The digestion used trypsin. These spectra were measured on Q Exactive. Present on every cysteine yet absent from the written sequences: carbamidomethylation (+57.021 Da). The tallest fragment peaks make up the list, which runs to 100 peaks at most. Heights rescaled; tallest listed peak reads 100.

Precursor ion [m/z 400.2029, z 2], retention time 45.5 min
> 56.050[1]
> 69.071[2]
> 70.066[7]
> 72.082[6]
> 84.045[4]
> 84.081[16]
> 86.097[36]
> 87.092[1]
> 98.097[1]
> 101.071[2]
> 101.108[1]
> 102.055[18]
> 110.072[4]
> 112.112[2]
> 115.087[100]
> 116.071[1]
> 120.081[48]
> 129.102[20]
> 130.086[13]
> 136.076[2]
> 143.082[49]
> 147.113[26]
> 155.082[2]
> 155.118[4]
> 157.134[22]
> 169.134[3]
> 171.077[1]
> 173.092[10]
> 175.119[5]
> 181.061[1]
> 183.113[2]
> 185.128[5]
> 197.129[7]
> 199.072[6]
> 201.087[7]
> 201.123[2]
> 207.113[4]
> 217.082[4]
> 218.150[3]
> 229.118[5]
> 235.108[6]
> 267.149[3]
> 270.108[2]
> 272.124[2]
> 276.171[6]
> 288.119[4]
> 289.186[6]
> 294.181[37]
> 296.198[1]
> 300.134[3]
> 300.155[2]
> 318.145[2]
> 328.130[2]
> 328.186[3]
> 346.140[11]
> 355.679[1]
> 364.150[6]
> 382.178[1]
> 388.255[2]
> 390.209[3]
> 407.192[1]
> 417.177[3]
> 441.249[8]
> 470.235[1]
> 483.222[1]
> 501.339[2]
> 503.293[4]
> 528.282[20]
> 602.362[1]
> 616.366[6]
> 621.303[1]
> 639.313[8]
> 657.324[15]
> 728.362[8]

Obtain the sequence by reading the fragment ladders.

The precursor appears at m/z 400.2029 with charge 2+; its neutral mass is 798.391 Da.

The y ladder begins at 19.018 (water plus a proton) and is read from the C-terminus:
y1 147.113: +128.095 = K
y2 294.181: +147.068 = F
y3 441.249: +147.068 = F
y4 528.282: +87.033 = S
y5 657.324: +129.042 = E
y6 728.362: +71.038 = A
End of the y ladder to MH+: 71.04 = A

In the b series, reading runs from the N-terminus and begins at a proton (1.007):
b2 143.082: +142.075 = a gap consistent with A + A
b3 272.124: +129.042 = E

Peptide: AAESFFK | calculated mass: 798.391 Da.

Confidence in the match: 99%
Fragment ions:
a2: 115.087
b2: 143.082
immonium F: 120.081
y2: 294.181
y1: 147.113
y1-H2O: 129.102
y4: 528.282
immonium E: 102.055
immonium K-NH3: 84.081
y5: 657.324
y1-NH3: 130.086
internal-ESF-H2O: 346.140
internal-AE-CO: 173.092
y3: 441.249
y5-H2O: 639.313
y6: 728.362
internal-AE: 201.087
internal-SF: 235.108
internal-ES-H2O: 199.072
internal-ESF: 364.150
y2-H2O: 276.171
internal-ES: 217.082
immonium E-H2O: 84.045
internal-SF-CO: 207.113
internal-AES: 288.119
internal-AES-H2O: 270.108
b3: 272.124
immonium K: 101.108
internal-SFF: 382.178
y6-H2O++: 355.679